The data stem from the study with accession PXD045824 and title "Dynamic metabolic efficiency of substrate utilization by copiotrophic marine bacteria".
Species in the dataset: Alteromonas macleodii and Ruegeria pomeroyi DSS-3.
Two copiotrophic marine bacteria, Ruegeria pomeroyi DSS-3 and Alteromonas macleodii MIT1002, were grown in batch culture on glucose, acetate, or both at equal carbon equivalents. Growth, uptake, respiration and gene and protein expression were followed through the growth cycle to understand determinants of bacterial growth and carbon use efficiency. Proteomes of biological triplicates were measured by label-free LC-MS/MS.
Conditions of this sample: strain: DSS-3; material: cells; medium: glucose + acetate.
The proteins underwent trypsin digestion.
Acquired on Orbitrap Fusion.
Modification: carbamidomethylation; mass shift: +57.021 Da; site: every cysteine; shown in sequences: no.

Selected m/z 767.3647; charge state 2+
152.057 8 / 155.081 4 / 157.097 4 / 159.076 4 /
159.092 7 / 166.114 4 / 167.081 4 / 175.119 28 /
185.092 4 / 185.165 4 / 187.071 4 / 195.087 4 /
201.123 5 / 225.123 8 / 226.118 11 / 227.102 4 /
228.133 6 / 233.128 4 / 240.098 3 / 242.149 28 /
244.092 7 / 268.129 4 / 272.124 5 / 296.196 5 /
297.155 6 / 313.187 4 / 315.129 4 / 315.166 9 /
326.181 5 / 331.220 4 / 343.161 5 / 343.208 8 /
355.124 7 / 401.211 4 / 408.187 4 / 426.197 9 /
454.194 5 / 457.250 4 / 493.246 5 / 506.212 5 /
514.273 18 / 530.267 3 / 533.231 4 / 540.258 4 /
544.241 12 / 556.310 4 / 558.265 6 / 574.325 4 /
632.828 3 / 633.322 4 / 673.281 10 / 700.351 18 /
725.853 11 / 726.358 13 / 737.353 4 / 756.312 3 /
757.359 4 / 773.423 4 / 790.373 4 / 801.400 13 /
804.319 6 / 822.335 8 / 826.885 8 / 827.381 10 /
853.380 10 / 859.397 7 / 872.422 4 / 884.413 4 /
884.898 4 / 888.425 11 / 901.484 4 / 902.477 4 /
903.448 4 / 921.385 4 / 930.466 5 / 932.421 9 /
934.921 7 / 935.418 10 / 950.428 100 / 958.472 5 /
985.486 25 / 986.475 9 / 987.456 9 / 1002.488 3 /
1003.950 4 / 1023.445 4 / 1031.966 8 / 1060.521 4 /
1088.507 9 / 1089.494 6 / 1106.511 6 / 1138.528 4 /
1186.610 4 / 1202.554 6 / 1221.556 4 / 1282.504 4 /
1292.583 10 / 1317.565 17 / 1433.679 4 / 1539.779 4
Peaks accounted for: y6 756.31, y7 853.38, y8 950.43, y10 1106.51, y11 1221.56, y12 1292.58, b2 242.15, b3 313.19, y8-H2O 932.42, y10-H2O 1088.51, y10-NH3 1089.49, b2-NH3 225.12, int ADG 244.09, int DGV 272.12, int QAD 315.13, int ADGV 343.16, int PPSFD 544.24, int PPSFDE 673.28
Peptide candidates:
#1 LQADGVPPSFDEMK: 90%
Modified residues: none; Elemental formula: C67H104N16O23S; Theoretical neutral mass: 1532.7181 Da; Matched intensity: 31%; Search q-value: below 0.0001; Protein: LexA repressor (lexA, Q5LRH4); Location: 17-30; Precursor neutral mass: 1532.715 Da
Probably mixed in: ASGDARPGFVEDDPSTWGNPAR [z=3] - b2 159.08, y1 175.12, y3 343.21, y4 457.25, y5 514.27, b6 558.27, y6 700.35, y7 801.40, b10 958.47, y9 985.49, b13 1317.57